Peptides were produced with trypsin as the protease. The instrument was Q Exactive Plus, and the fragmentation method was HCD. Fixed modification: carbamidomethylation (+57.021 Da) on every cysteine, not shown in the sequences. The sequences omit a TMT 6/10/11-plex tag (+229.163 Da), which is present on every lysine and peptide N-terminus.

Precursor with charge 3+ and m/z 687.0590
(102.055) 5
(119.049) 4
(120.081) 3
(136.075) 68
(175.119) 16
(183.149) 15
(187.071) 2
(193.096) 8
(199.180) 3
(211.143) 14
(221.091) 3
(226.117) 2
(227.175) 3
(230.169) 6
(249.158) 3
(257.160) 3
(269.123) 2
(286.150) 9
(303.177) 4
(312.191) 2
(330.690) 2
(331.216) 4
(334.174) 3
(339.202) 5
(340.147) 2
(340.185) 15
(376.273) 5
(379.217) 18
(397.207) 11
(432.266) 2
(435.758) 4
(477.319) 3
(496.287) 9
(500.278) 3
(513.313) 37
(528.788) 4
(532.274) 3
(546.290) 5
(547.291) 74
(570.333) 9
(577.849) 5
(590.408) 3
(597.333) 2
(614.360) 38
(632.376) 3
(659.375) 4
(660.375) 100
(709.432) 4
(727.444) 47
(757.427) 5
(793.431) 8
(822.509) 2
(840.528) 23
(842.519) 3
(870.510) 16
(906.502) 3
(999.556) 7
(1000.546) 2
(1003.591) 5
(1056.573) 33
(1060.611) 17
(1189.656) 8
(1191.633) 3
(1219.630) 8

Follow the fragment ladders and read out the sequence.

Precursor at m/z 687.0590 and 3+, hence neutral mass 2058.155 Da.

The y series goes from the C-terminus, and its starting value is water plus a proton (19.018):
y1 175.119: +156.101 = R
y2 303.177: +128.058 = Q
y4 513.313: +210.136 = a gap consistent with L/I + P
y5 614.360: +101.047 = T
y6 727.444: +113.084 = L/I
y7 840.528: +113.084 = L/I
y8 1003.591: +163.063 = Y
y9 1060.611: +57.020 = G
y10 1189.656: +129.045 = E
Remainder from the last y ion to MH+: 869.51 = a stretch of undetermined residues

b ladder, read from the N-terminal end, beginning with a proton (1.007):
b1 331.216: +330.209 = T with the terminal +229.16
b2 432.266: +101.050 = T
b3 547.291: +115.025 = D
b4 660.375: +113.084 = L/I
b5 757.427: +97.052 = P
b6 870.510: +113.083 = L/I
b7 999.556: +129.046 = E
b8 1056.573: +57.017 = G
b9 1219.630: +163.057 = Y

Putting the steps together: TTDLPLEGYLLT{210.136}QR. This is not a full sequence. I and L are not distinguished.

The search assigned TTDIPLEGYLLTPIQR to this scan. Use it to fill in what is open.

PI accounts for the 210.136 gap (calc. 210.137).
Whole peptide: calculated 2058.156 Da, measured 2058.155.

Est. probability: 0.99
Ions assigned:
* 175.119 = y1
* 303.177 = y2
* 513.313 = y4
* 257.160 = y4^2+
* 614.360 = y5
* 727.444 = y6
* 840.528 = y7
* 1003.591 = y8
* 1060.611 = y9
* 1189.656 = y10
* 331.216 = b1
* 432.266 = b2
* 547.291 = b3
* 660.375 = b4
* 757.427 = b5
* 870.510 = b6
* 999.556 = b7
* 1056.573 = b8
* 1219.630 = b9
* 286.150 = y2-NH3
* 496.287 = y4-NH3
* 597.333 = y5-NH3
* 709.432 = y6-H2O
* 822.509 = y7-H2O
* 632.376 = a4
* 842.519 = a6
* 183.149 = internal IP-CO
* 187.071 = internal EG
* 193.096 = internal GY-CO
* 199.180 = internal LL-CO
* 211.143 = internal IP
* 221.091 = internal GY
* 227.175 = internal LL
* 312.191 = internal LTP
* 334.174 = internal GYL
* 339.202 = internal PIQ
* 340.185 = internal PLE
* 397.207 = internal PLEG
* 102.055 = Imm-E
* 136.075 = Imm-Y
* 230.169 = intact tag